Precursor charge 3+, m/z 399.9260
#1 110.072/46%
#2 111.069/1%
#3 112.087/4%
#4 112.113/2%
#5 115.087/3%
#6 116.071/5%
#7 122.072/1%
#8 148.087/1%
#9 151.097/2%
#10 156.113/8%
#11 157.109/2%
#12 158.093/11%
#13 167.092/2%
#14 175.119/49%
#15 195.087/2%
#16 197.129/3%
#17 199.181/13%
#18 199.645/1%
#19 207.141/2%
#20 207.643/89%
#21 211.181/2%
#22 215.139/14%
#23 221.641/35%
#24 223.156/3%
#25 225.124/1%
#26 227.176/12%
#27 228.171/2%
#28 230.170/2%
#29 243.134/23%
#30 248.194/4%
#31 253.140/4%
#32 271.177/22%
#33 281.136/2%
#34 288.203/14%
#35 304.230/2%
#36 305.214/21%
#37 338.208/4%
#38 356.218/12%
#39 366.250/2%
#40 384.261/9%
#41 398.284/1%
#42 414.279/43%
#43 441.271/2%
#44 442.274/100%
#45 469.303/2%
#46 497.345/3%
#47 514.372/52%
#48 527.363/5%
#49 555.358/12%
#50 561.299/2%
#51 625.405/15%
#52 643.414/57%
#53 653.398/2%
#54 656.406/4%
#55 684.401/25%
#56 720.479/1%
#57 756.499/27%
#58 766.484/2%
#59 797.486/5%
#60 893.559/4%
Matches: {"[+304.2071]-HLELLLR": "98%"}
Modified residues: a TMTpro tag on the N-terminus | Chemical formula: C49[13C]7H97N13[15N]2O13 | Cleavages seen: 6 of 6 | Neutral mass: 1196.756 Da
Annotated peaks: 175.12: y1 | 288.20: y2 | 514.37: y4 | 643.41: y5 | 756.50: y6 | 442.27: b1 | 221.64: b1++ | 555.36: b2 | 684.40: b3 | 797.49: b4 | 157.11: y1-H2O | 158.09: y1-NH3 | 271.18: y2-NH3 | 384.26: y3-NH3 | 497.35: y4-NH3 | 625.41: y5-H2O | 414.28: a1 | 527.36: a2 | 656.41: a3 | 199.18: internal-LL-CO | 215.14: internal-LE-CO | 225.12: internal-LE-H2O | 227.18: internal-LL | 243.13: internal-LE | 338.21: internal-LEL-H2O | 356.22: internal-LEL | 469.30: internal-LELL | 110.07: H immonium | 112.09: R-NH3 immonium | 305.21: tag ion

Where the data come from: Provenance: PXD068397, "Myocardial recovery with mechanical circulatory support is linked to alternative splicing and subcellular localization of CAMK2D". Material from Homo sapiens was analysed. The study seeks molecular signatures of myocardial recovery (reverse remodeling) after left ventricular assist device support in heart failure. Paired pre- and post-LVAD myocardial samples from responders and non-responders, plus non-failing control hearts, were profiled by RNA-seq and TMT proteomics and phosphoproteomics, with follow-up in rodent cardiomyocytes and engineered heart tissues. Digestion of the proteins employed trypsin. Analysis was carried out on Q Exactive HF-X. Processing: isotope clusters collapsed and converted to charge 1; other peaks left as measured.